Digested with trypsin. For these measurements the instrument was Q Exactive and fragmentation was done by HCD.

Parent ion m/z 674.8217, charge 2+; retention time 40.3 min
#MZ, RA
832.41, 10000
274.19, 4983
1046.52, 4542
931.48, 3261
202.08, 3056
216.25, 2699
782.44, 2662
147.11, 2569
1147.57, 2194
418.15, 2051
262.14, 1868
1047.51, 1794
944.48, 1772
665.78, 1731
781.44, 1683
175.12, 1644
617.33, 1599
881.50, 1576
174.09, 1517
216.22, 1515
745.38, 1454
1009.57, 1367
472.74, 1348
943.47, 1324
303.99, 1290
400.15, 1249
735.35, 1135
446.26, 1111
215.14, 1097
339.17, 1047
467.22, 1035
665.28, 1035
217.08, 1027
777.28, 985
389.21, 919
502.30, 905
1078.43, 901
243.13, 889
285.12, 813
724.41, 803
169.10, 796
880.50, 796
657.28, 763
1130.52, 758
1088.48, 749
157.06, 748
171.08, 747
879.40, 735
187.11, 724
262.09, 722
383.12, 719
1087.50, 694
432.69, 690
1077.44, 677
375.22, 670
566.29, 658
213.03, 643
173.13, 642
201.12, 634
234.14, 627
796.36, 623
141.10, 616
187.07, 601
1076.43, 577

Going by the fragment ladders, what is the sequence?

Precursor at m/z 674.8217 and 2+, hence neutral mass 1347.629 Da.

y series, C-terminal residue first, counted from water plus a proton (19.018):
y1 175.12: +156.10 = R
y2 274.19: +99.07 = V
y3 389.21: +115.02 = D
y4 502.30: +113.09 = L/I
y5 617.33: +115.03 = D
y6 745.38: +128.05 = Q
y7 832.41: +87.03 = S
y8 931.48: +99.07 = V
y9 1046.52: +115.04 = D
y10 1147.57: +101.05 = T
Subtracting the last y ion from MH+: 201.07 = a gap that fits N + S (order open)

b series, N-terminal residue first, counted from a proton (1.007):
b2 202.08: +201.07 = a gap that fits N + S (order open)
b4 418.15: +216.07 = a gap that fits D + T, or E + S (order open)

Together the steps give <201.07>TDVSQDLDVR, with each open stretch written as its mass. Leu and Ile weigh the same, so both are written L.

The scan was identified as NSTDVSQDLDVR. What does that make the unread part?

The gap of 201.07 is NS, calculated 201.075.
Whole peptide: calculated 1347.627 Da, measured 1347.629.

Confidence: 99%
Peak assignments:
* 169.10 = internal VS-H2O
* 174.09 = a2+
* 175.12 = y1+
* 187.11 = internal VS
* 202.08 = b2+
* 217.08 = internal TD
* 274.19 = y2+
* 285.12 = b3-H2O+
* 389.21 = y3+
* 400.15 = b4-H2O+
* 418.15 = b4+
* 502.30 = y4+
* 617.33 = y5+
* 745.38 = y6+
* 832.41 = y7+
* 931.48 = y8+
* 1046.52 = y9+
* 1130.52 = y10-NH3+
* 1147.57 = y10+